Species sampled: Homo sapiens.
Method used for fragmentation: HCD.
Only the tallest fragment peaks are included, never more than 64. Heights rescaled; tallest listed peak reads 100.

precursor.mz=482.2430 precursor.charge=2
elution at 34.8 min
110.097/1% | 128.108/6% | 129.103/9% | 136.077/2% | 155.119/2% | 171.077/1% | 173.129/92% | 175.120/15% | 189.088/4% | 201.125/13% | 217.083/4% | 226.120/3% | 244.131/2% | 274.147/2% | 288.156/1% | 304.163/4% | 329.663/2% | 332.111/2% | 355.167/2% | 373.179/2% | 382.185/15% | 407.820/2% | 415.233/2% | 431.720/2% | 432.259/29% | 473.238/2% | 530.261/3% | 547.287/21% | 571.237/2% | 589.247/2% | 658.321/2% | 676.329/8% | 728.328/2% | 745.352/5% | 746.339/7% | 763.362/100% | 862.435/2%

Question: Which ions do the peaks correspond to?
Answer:
- 763.362: y6+
- 173.129: a2+
- 432.259: y3+
- 547.287: y4+
- 382.185: y6++
- 175.120: y1+
- 201.125: b2+
- 676.329: y5+
- 746.339: y6-NH3+
- 745.352: y6-H2O+
- 189.088: internal SE-CO
- 217.083: internal SE
- 304.163: y2+
- 530.261: y4-NH3+
- 373.179: y6-H2O++
- 431.720: y7++
- 244.131: internal DK
- 274.147: y4++
- 329.663: y5-H2O++
- 473.238: prec-H2O++
- 658.321: y5-H2O+
- 332.111: internal SED
- 862.435: y7+
- 415.233: y3-NH3+
- 288.156: b3+

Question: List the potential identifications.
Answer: TVSEDKER 99%

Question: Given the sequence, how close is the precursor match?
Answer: The expected m/z is 482.2407, making the error +4.7 ppm.

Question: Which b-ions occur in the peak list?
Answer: b2 and b3.

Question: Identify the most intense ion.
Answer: It is y6+ at m/z 763.362: the last 6 residues (SEDKER), charge 1+.